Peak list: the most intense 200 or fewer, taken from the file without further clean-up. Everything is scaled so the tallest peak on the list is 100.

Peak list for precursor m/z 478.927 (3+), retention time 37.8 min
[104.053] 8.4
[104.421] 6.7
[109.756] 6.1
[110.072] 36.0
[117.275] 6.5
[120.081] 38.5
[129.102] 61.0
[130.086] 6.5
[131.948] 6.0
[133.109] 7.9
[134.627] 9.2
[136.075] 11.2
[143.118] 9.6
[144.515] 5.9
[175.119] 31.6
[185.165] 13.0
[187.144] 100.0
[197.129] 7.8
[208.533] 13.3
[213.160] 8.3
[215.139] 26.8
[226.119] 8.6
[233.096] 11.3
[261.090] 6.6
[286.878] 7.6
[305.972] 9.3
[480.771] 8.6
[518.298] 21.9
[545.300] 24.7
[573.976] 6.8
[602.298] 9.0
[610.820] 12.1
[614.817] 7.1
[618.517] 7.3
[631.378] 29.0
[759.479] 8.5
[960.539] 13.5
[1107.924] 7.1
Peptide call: TLMESNKLETIR
Assignment confidence: 0.99
Could also be: -
Molecular formula: C60H107N17O21S
Explained intensity: 52%
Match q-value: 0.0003
Species: Homo sapiens
Matched peaks: 175.119 y1 | 518.298 y4 | 631.378 y5 | 759.479 y6 | 960.539 y8 | 480.771 y8++ | 545.300 y9++ | 610.820 y10++ | 215.139 b2 | 602.298 y10-NH3++ | 197.129 b2-H2O | 187.144 a2 | 233.096 int(ME-CO) | 261.090 int(ME) | 104.053 imm. M

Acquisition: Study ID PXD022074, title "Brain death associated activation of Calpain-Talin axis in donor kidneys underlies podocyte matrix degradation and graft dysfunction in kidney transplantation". Taxon: Homo sapiens. The sample: run type: fraction series; material: kidney cortex biopsy, pooled; fraction: gel slice 19. Digestion of the proteins employed trypsin. Acquisition instrument: Q Exactive HF.